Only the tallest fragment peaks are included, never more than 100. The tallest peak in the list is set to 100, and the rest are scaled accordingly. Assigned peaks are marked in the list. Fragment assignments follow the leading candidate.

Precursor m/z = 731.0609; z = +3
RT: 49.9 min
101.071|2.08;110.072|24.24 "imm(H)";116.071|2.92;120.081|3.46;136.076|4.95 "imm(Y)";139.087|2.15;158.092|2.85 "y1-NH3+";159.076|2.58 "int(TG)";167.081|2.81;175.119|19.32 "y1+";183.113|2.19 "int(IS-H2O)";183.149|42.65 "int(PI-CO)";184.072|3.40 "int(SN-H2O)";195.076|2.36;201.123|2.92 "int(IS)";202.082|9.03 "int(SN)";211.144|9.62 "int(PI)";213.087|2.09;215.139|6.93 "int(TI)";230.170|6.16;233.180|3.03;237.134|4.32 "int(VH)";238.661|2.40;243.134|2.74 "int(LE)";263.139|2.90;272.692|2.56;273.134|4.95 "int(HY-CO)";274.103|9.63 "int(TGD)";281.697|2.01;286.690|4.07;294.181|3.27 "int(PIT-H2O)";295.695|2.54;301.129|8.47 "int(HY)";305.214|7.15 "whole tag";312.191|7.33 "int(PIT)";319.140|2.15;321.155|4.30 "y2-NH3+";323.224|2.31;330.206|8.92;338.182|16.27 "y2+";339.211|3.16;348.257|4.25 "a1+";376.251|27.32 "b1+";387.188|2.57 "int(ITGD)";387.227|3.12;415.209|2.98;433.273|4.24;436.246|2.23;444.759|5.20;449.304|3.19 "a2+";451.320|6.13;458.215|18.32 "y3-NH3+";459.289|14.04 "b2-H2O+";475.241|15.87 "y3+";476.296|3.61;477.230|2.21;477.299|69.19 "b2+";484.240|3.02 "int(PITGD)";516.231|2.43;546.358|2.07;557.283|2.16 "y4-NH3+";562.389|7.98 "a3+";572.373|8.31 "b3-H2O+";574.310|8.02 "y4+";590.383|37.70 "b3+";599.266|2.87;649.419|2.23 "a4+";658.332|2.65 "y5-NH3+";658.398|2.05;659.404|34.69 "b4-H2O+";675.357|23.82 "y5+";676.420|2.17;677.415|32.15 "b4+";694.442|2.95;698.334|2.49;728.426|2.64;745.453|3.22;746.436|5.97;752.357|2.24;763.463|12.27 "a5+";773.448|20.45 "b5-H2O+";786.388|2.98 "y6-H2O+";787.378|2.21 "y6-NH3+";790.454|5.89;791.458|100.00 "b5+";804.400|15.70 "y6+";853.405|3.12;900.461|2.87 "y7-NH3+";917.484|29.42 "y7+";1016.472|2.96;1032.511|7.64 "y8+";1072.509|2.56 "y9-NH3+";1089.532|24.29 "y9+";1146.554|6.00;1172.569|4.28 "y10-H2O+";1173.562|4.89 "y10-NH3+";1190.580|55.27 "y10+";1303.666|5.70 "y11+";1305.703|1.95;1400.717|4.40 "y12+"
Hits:
#1 (tmtpro)-ATISNPITGDLETVHYR (99%)
Modifications: a TMTpro tag on the N-terminus | Molecular formula: C90[13C]7H156N24[15N]2O31 | Error: +0.2 ppm | Matched intensity: 85% | Backbone bonds with an ion: 16 of 16 | Protein match: Prolyl 4-hydroxylase subunit alpha-1 (P4HA1, P13674) | Position in protein: 363-379 | Order not shown by the fragments: none

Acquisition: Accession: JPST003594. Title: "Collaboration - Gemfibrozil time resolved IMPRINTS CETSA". The origin of the sample is Homo sapiens. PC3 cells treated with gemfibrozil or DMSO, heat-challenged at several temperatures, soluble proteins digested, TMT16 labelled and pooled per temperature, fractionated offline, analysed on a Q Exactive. Recorded for this sample: strain: PC3; fraction: 8. The protein sample was treated with trypsin for digestion. Setup: Q Exactive, HCD.